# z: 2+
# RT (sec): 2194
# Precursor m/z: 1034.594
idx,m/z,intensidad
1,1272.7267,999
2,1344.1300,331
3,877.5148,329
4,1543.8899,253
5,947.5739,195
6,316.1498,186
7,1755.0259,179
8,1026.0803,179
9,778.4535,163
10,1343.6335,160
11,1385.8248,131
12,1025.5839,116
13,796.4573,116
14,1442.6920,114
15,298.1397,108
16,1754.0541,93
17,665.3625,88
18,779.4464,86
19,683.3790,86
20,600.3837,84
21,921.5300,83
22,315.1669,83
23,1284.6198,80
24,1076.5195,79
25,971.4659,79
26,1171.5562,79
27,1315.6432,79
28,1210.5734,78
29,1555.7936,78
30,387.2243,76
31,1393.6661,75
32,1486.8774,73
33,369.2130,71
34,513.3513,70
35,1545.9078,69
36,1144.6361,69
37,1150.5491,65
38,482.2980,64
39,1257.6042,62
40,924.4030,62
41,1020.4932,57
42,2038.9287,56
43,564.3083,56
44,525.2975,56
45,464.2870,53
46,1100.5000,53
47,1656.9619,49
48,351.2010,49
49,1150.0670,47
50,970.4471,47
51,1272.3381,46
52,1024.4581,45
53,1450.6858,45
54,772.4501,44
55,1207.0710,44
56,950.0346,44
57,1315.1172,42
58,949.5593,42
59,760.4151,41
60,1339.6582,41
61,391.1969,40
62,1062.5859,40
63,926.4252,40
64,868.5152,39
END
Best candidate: VAGSPIGTIPIDSLFSPIRK (confidence 0.99)
PTMs: none
Bond coverage: 11 of 19
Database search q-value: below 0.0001
Protein: DNA-directed RNA polymerase subunit alpha (rpoA, Q1D748)
Taxon: Myxococcus xanthus
Order not shown by the fragments: V1-A2, G3-S4, P10-I11, S13-F15, P17-K20
Ion assignments:
- int(IDS-H2O), 298.14
- b4, 315.17
- int(IDS), 316.15
- int(PIGT), 369.21
- int(PIGTI), 482.30
- y4, 513.35
- b6, 525.30
- b7-H2O, 564.31
- y5, 600.38
- b8-H2O, 665.36
- b8, 683.38
- y14++, 772.45
- b9-H2O, 778.45
- b9, 796.46
- y16-H2O++, 868.52
- y16++, 877.51
- y8, 947.57
- y18++, 949.56
- prec-H2O++, 1025.58
- prec-NH3++, 1026.08
- y9, 1062.59
- y11, 1272.73
- y12, 1385.82
- y13, 1486.88
- y14, 1543.89
- y15, 1656.96
- y16, 1754.05
Further peaks fit a co-eluting peptide: VQTSVLSALAEGGFSVEGYR (2+), giving y9 971.47, y10 1100.50, y12 1284.62, y14 1442.69

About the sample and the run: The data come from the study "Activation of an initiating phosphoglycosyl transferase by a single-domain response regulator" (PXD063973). The sample was sourced from Myxococcus xanthus DK 1622. The digestion used trypsin. How were the spectra acquired? On Orbitrap Exploris 480, using HCD.